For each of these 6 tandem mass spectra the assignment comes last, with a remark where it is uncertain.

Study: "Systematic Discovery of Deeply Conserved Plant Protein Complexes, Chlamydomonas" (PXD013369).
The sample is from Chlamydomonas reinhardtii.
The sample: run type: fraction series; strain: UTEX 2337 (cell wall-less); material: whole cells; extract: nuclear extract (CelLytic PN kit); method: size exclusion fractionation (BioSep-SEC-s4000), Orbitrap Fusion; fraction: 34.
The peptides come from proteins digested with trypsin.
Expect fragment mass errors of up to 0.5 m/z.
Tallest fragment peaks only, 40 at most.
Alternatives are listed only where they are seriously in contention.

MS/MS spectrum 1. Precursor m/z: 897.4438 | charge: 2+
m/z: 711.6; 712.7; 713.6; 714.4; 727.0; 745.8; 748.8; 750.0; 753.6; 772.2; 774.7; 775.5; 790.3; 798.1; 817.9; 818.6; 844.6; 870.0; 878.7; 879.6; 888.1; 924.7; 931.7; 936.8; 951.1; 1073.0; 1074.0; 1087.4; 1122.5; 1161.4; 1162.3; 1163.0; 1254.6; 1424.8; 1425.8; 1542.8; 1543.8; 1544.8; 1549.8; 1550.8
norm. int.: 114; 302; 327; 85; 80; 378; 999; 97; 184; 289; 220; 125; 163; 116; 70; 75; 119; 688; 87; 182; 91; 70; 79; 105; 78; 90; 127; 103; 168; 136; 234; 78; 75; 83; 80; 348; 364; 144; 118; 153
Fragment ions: nothing assigned
Proposed sequence: unidentified
Observed mass: 1792.873 Da

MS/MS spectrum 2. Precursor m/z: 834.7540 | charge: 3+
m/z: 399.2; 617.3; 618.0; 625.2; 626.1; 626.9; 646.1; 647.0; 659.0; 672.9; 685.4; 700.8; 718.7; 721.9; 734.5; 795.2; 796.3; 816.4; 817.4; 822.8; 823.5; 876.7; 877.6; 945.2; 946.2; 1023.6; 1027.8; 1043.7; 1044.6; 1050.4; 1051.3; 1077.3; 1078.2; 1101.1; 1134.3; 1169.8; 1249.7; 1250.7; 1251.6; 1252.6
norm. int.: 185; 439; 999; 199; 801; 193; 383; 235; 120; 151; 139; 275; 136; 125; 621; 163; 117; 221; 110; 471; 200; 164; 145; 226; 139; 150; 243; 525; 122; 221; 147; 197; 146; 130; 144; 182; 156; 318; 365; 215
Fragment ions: 1023.6 -> y9; 795.2 -> y15^2+; 876.7 -> y16^2+; 945.2 -> y17^2+; 1050.4 -> y19^2+; 734.5 -> y20^3+
Proposed sequence: QGDTPIHYAAAQSHHDVIEVLAK as its M+2 isotope - likely, 80%
Observed mass: 2501.240 Da (M+2 peak)

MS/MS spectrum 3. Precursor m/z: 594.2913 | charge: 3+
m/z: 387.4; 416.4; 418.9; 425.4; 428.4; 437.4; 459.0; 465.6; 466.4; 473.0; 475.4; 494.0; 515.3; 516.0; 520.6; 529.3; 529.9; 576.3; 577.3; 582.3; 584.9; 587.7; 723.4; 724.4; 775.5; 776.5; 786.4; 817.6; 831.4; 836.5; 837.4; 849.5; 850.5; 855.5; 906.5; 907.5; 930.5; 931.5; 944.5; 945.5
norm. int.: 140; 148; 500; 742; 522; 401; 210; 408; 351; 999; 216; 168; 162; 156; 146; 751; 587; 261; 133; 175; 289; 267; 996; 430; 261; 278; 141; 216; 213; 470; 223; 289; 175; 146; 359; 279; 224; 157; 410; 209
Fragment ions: 465.6 -> y4; 723.4 -> y6; 836.5 -> y7; 418.9 -> y7^2+; 475.4 -> y8^2+; 831.4 -> b7; 416.4 -> b7^2+; 944.5 -> b8; 473.0 -> b8^2+; 529.3 -> b9^2+; 817.6 -> b14^2+; 576.3 -> y5-H2O; 584.9 -> b10-H2O^2+; 577.3 -> y5-H2O iso1; 724.4 -> y6 iso1; 837.4 -> y7 iso1; 945.5 -> b8 iso1
Proposed sequence: FQHPSYALLEENGFK as its M+1 isotope - likely, 80%
Observed mass: 1779.852 Da (M+1 peak)

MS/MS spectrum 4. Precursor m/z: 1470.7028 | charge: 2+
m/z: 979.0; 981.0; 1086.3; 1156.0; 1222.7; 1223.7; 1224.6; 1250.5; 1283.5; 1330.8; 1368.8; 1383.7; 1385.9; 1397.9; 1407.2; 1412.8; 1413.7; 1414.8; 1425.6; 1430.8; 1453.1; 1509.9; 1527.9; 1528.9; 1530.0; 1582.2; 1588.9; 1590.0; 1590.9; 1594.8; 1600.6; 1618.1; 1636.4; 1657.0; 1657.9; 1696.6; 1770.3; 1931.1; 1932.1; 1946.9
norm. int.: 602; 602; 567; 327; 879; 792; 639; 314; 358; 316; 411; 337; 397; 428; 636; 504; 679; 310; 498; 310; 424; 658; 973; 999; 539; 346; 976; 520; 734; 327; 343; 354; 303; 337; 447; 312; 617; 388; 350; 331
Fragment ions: 1430.8 -> y12; 1527.9 -> y13; 1657.0 -> y14; 1412.8 -> b12; 1509.9 -> b13; 1528.9 -> y13 iso1
Proposed sequence: AGSYKLENFC[+57.0215]IEPTSFTVKEESQFK as its M+1 isotope - possible, 55%
Observed mass: 2939.391 Da (M+1 peak)

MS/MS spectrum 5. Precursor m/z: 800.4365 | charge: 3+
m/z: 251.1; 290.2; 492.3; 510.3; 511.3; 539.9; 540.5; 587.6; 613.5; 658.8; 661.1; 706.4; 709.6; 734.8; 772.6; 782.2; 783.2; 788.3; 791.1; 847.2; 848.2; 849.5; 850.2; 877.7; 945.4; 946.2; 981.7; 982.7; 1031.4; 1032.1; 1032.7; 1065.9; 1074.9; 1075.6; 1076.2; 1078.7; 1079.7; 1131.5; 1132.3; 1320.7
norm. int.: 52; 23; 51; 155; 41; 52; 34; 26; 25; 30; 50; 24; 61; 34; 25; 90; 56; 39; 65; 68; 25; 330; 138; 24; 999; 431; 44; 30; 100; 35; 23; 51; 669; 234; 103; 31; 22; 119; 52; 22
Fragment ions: 981.7 -> y9; 1078.7 -> y10; 539.9 -> y10^2+; 613.5 -> y11^2+; 847.2 -> y15^2+; 945.4 -> y17^2+; 1031.4 -> y19^2+; 1074.9 -> y20^2+; 1131.5 -> y21^2+; 251.1 -> b2; 510.3 -> b5; 706.4 -> b7; 587.6 -> b11^2+; 1320.7 -> b12; 661.1 -> b12^2+; 709.6 -> b13^2+; 492.3 -> b5-H2O; 511.3 -> b5 iso1; 982.7 -> y9 iso1; 1079.7 -> y10 iso1
Proposed sequence: HLSGDPVPVRDFPPLMAPLIAR as its M+1 isotope - probable, 90%
Bonds covered: 8 of 21; Taxon: Chlamydomonas reinhardtii; Observed mass: 2398.288 Da (M+1 peak); Order taken from the database: G4-D5, P6-V7, P8-D11, P14-R22

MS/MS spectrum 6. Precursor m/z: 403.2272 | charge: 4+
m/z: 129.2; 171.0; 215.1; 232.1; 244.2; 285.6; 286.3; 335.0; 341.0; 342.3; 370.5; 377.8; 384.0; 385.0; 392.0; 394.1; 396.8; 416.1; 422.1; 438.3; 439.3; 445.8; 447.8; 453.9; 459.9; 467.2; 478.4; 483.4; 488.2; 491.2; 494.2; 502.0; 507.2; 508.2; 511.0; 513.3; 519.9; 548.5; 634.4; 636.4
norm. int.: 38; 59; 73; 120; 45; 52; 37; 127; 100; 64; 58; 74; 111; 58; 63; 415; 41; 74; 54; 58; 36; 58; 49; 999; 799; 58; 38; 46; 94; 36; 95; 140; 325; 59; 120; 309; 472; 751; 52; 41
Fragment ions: 453.9 -> y4; 511.0 -> y9^2+; 341.0 -> y9^3+; 232.1 -> b2; 459.9 -> b4; 513.3 -> b9^2+; 502.0 -> y9-H2O^2+ or y9-NH3^2+
Proposed sequence: AC[+57.0215]LDKPVKIEVAHK as its M+2 isotope - probable, 95%
Bonds covered: 5 of 13; Taxon: Chlamydomonas reinhardtii; Observed mass: 1608.880 Da (M+2 peak); Order taken from the database: A1-C2, L3-D4, P6-I9, V11-K14